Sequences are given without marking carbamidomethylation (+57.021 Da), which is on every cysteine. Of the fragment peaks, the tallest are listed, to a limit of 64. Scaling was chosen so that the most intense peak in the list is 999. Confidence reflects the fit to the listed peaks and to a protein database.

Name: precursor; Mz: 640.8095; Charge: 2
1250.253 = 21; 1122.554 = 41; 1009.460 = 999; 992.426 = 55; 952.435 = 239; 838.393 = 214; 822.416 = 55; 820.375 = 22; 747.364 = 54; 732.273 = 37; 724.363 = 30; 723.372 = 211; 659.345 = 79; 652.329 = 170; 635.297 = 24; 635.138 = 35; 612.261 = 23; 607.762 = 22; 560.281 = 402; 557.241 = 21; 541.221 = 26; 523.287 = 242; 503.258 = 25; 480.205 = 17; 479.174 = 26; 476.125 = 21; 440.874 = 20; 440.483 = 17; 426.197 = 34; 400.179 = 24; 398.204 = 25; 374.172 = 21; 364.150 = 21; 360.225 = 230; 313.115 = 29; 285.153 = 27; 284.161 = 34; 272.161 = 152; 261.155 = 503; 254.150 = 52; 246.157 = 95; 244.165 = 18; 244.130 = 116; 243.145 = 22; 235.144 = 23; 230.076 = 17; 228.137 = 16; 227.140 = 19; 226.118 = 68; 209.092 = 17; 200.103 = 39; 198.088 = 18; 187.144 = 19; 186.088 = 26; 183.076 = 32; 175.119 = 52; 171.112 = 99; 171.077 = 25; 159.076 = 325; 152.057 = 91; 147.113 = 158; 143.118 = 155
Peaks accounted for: [(147.11, "y1"), (261.16, "y2"), (360.23, "y3"), (523.29, "y4"), (652.33, "y5"), (723.37, "y6"), (838.39, "y7"), (952.44, "y8"), (1009.46, "y9"), (159.08, "b2"), (272.16, "b3"), (243.15, "y2-H2O"), (244.13, "y2-NH3"), (820.38, "y7-H2O"), (992.43, "y9-NH3"), (254.15, "b3-H2O"), (426.20, "b5-NH3"), (541.22, "b6-NH3"), (612.26, "b7-NH3"), (244.17, "a3"), (143.12, "internal GL-CO"), (171.11, "internal GL"), (230.08, "internal ND"), (285.15, "internal LGN"), (364.15, "internal AEY"), (479.17, "internal DAEY")]
Best hit: TGLGNDAEYVNK [0.99]
Modified residues: none
Chemical formula: C54H85N15O21
From protein: 26S proteasome non-ATPase regulatory subunit 1 (rpn-2, Q18115)
Organism: Caenorhabditis elegans
Stretches of unproven order: T1-G2

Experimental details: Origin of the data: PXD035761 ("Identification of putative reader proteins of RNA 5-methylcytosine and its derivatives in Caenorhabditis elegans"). Species sampled: Caenorhabditis elegans. Sample conditions: material: whole worm lysate, RNA bait pulldown; time: gravid adult; medium: NGM plates with E. coli HB101. Protease for the digest: trypsin. Tandem mass spectra were obtained on Q Exactive. Fragments with a clear isotope pattern were recalculated as singly charged ions.